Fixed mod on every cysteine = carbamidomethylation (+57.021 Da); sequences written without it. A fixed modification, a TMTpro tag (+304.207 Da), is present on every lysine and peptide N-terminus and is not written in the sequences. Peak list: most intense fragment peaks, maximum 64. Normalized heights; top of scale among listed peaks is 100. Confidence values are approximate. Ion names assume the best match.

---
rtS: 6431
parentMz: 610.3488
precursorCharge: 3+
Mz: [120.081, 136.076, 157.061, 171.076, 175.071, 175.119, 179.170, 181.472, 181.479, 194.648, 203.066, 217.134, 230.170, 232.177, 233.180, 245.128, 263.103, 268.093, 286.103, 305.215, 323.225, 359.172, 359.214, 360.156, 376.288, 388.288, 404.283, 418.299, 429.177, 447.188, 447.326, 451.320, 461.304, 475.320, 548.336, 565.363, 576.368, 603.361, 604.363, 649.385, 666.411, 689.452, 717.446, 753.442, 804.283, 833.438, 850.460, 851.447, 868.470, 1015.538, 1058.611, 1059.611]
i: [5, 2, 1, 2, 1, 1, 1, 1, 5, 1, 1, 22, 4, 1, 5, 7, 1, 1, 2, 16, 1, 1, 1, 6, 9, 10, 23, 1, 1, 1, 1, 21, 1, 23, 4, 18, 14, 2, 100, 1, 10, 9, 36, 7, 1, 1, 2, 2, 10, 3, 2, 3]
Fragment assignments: F immonium (120.081); int(N[Deamidated]S-CO) (175.071); int(N[Deamidated]S) (203.066); int(PF-CO) (217.134); int(PF) (245.128); int(FN[Deamidated]) (263.103); intact tag (305.215); int(PFN[Deamidated]) (360.156); a1 (376.288); b1 (404.283); int(PFN[Deamidated]S) (447.188); a2 (447.326); y1 (451.320); b2 (475.320); y2-NH3 (548.336); y2 (565.363); a3 (576.368); b3 (604.363); y3-NH3 (649.385); y3 (666.411); a4 (689.452); b4 (717.446); y4 (753.442); y5-H2O (850.460); y5-NH3 (851.447); y5 (868.470); y6 (1015.538)
Interpretation: VAEIPFN[Deamidated]STNK
Estimated confidence: secure, 99%
Mods: deamidation on N7
Elemental formula: C70[13C]14H135N15[15N]4O25
Calculated monoisotopic mass: 1828.0228 Da
Mass error: +1.0 ppm
Intensity explained: 87%
Cleavages seen: 10 of 10

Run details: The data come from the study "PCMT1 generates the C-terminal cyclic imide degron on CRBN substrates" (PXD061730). Organisms in this study: Homo sapiens and Mus musculus. Digested with trypsin. Measured on Orbitrap Eclipse (HCD).